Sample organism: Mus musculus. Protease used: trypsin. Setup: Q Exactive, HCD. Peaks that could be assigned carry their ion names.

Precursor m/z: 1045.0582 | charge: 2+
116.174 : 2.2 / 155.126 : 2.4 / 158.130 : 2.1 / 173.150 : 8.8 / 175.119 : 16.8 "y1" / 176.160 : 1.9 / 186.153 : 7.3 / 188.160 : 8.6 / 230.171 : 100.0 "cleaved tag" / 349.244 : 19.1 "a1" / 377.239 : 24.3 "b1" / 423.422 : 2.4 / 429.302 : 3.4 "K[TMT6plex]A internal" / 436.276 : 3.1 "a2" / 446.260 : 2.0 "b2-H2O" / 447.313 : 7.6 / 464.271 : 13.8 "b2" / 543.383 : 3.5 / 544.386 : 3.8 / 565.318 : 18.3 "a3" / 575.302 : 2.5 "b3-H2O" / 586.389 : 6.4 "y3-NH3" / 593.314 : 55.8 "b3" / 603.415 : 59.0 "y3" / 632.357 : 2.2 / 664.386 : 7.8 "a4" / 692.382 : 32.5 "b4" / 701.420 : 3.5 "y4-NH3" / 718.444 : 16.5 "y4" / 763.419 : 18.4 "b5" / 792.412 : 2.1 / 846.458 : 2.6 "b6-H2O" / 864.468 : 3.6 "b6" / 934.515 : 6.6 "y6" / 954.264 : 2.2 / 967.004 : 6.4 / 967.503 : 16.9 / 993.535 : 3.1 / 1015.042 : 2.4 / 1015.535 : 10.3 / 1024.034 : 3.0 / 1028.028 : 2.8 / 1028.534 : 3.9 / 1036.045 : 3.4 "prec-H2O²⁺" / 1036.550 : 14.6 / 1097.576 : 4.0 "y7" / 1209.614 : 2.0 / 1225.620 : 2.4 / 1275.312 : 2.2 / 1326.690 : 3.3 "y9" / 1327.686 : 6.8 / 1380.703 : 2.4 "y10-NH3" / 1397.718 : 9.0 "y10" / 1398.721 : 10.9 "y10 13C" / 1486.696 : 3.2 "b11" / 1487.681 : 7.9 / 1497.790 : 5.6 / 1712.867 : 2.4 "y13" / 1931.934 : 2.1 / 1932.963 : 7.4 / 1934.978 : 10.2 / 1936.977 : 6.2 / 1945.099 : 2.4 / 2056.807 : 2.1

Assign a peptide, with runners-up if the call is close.
[TMT6plex]-FSEVATQYSEDK[TMT6plex]AR, 99%

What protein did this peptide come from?
Peptidyl-prolyl cis-trans isomerase NIMA-interacting 4 (Pin4, Q9CWW6), residues 64 to 77.

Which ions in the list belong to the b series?
b1, b2, b3, b4, b5, b6 and b11.

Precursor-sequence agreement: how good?
The error is +6.0 ppm, given a calculated m/z of 1045.0519.

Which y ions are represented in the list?
y1, y3, y4, y6, y7, y9, y10 and y13.